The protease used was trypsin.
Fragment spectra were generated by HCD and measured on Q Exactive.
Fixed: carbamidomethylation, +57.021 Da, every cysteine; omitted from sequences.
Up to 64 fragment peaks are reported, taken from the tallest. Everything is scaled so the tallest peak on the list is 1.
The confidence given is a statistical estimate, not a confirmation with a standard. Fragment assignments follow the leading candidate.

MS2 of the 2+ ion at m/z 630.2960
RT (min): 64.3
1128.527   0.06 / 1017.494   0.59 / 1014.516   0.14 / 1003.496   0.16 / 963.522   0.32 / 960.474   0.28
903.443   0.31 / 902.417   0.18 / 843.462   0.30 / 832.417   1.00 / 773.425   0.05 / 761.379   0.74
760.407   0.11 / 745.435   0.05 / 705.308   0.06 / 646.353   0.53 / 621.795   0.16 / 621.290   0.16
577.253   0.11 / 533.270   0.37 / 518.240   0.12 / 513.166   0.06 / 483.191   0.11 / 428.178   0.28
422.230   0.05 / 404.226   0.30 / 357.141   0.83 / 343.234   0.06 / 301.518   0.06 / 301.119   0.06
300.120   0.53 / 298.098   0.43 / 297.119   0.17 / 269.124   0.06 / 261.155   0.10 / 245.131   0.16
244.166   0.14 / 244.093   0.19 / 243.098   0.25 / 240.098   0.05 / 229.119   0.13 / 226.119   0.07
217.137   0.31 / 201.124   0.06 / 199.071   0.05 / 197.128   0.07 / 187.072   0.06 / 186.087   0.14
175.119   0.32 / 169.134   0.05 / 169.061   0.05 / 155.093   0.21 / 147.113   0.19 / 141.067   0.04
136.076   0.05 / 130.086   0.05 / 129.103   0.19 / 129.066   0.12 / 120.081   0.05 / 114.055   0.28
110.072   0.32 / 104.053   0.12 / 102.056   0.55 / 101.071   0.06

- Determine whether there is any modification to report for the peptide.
  Yes. To report: acetylation on the N-terminus.

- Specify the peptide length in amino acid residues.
  12 residues.

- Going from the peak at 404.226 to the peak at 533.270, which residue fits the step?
  The gap comes to 129.044. The residue that fits is glutamate (E), residue mass 129.043.

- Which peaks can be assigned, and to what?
  y1 +R (175.119), y3 +TQ (404.226), y4 +E (533.270), y5 +L (646.353), y6 +D (761.379), y7 +A (832.417), y9 +GA (960.474), y10 +G (1017.494), b1 +[Acetyl]-A (114.055), b2 +E (243.098), b3 +G (300.120), b4 +G (357.141), b5 +A (428.178), y11-H2O (1128.527), prec-H2O^2 (621.290), int(GA) (129.066), int(EG-H2O) (169.061), int(GGA) (186.087), int(EG) (187.072), int(DL-CO) (201.124), int(DL) (229.119), int(EGG) (244.093), Q immonium (101.071), E immonium (102.056), prec-H2O^2+i (621.795)

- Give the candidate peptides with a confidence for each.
  1) [Acetyl]-AEGGAADLETQR, probability 99%

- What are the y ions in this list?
  y1, y3, y4, y5, y6, y7, y9 and y10.